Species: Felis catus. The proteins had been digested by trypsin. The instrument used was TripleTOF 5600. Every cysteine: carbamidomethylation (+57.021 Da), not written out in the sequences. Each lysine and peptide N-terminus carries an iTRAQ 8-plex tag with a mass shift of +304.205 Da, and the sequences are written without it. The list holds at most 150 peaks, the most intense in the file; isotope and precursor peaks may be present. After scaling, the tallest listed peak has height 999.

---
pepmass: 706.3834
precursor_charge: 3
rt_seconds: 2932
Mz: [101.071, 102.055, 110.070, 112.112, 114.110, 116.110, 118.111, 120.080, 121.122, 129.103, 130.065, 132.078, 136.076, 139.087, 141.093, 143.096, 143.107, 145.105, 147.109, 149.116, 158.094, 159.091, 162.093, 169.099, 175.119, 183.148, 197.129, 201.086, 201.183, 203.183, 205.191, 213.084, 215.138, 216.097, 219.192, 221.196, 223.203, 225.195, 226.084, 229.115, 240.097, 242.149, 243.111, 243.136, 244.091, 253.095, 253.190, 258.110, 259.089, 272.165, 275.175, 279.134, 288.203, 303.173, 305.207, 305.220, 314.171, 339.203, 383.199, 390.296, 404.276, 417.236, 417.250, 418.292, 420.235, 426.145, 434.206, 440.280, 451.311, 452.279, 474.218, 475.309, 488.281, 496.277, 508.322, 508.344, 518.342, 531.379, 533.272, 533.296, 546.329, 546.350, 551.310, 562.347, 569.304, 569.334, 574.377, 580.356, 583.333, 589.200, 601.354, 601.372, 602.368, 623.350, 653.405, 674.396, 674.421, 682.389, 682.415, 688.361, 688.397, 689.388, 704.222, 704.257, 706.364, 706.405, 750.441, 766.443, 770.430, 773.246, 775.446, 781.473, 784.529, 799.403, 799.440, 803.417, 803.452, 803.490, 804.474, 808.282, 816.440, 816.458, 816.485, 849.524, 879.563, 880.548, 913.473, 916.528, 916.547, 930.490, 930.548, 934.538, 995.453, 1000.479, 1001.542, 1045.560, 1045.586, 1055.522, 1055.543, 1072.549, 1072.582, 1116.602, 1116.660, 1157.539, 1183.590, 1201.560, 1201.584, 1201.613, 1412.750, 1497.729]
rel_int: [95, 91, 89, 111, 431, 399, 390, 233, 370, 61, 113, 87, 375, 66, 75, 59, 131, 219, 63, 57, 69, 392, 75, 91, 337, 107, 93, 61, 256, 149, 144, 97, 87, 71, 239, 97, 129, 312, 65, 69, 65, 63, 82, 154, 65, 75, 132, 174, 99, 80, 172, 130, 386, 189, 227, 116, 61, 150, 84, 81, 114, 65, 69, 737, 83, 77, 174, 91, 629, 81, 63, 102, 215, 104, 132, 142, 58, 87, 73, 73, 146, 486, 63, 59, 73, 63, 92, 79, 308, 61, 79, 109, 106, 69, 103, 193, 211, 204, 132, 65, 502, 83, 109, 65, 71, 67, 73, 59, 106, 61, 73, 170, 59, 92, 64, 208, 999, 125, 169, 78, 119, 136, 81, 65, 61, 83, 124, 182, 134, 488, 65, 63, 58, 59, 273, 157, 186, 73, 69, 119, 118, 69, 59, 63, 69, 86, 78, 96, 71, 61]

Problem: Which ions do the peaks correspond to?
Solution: 101.07 [imm(Q)], 102.06 [imm(E)], 114.11 [reporter], 116.11 [reporter], 118.11 [reporter], 121.12 [reporter], 158.09 [y1-NH3], 175.12 [y1], 288.20 [y2], 314.17 [internal-LEA], 390.30 [a1], 417.25 [y3], 418.29 [b1], 488.28 [y4], 546.35 [b2], 601.37 [y5], 674.42 [b3], 688.40 [y6], 799.44 [y7-NH3], 803.45 [b4], 816.46 [y7], 913.47 [y8-NH3], 916.55 [b5], 930.49 [y8], 1001.54 [y9], 1045.59 [b6], 1055.54 [y10-NH3], 1072.58 [y10], 1116.60 [b7], 1183.59 [y11-H2O], 1201.61 [y11], 1412.75 [b10-NH3]

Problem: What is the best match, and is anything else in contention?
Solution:
- LQQELEAANQSLAELR | very strong

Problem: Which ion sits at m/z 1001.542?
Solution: m/z 1001.542 is labelled y9, which refers to the last 9 residues (ANQSLAELR), charge 1+.